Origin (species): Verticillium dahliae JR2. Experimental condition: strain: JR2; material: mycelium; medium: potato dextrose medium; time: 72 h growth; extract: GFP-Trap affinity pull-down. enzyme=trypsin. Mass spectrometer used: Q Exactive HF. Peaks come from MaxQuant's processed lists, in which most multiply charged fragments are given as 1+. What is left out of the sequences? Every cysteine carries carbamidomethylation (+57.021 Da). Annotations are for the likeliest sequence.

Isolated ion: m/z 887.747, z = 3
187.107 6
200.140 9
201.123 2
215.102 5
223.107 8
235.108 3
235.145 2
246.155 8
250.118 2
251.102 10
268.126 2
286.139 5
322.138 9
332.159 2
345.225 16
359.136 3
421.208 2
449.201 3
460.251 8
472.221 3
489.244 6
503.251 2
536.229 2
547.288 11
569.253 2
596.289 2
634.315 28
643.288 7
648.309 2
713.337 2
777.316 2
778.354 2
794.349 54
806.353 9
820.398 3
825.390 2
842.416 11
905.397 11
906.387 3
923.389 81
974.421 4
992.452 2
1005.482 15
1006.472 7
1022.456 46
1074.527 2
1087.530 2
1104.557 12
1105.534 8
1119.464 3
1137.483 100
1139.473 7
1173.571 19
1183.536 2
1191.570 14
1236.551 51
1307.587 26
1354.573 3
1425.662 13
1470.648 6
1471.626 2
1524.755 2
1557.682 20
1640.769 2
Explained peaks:
246.155  y2
345.225  y3
460.251  y4
547.288  y5
634.315  y6
794.349  y7
923.389  y8
1022.456  y9
1137.483  y10
569.253  y10 2+
1236.551  y11
1307.587  y12
1470.648  y13
1557.682  y14
200.140  b2
842.416  b8
1005.482  b9
503.251  b9 2+
1104.557  b10
1191.570  b11
596.289  b11 2+
1425.662  b13
713.337  b13 2+
1524.755  b14
820.398  b15 2+
777.316  y7-NH3
1119.464  y10-H2O
825.390  b8-NH3
1087.530  b10-NH3
1173.571  b11-H2O
187.107  int VS
215.102  int VD
223.107  int SY-CO
235.108  int YA
251.102  int SY
286.139  int AVD
322.138  int SYA
359.136  int PCT
421.208  int VSYA
449.201  int YAVD
472.221  int PCTL
643.288  int PCTLGN
Putative IDs:
  AKPCTLGNYVSYAVDVECSSDVAR (99%)
Calculated monoisotopic mass: 2660.2211 Da | Backbone bonds with an ion: 16 of 23 | Neutral mass: 2660.219 Da | Order not fixed by the main ion series: A1-K2, P3-N8, A23-R24